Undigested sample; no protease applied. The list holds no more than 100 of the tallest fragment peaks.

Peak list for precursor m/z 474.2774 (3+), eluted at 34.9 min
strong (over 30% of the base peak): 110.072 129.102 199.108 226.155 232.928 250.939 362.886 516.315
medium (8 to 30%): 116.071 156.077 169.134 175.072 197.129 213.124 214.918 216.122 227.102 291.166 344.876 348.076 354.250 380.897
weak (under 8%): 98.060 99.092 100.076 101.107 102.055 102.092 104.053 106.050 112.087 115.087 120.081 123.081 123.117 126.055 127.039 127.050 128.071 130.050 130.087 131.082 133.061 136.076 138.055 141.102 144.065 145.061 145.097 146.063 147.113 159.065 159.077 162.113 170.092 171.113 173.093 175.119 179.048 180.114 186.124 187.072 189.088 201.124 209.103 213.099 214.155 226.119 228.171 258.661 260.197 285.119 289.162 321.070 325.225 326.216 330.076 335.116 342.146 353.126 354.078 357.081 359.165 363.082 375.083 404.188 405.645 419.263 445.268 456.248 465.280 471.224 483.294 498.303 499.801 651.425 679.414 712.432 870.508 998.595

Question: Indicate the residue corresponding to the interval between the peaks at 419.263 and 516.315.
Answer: Difference 97.052, in line with proline (P) (residue mass 97.053).

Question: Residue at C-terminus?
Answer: S (serine).

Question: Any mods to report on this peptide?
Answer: No, none to report.

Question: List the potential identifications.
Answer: {"PEPVKSAPVPKKGS": "99%"}

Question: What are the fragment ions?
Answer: 101.107 Imm-K; 102.055 Imm-E; 106.050 y1; 145.061 y2-H2O; 199.108 a2; 201.124 y4-H2O 2+; 227.102 b2; 258.661 y5 2+; 291.166 y3; 419.263 y4; 498.303 y5-H2O; 499.801 y10 2+; 516.315 y5; 712.432 y7; 870.508 y9; 998.595 y10

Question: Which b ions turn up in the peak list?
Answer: b2.

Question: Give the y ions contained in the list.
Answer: y1, y3, y4, y5, y7, y9 and y10.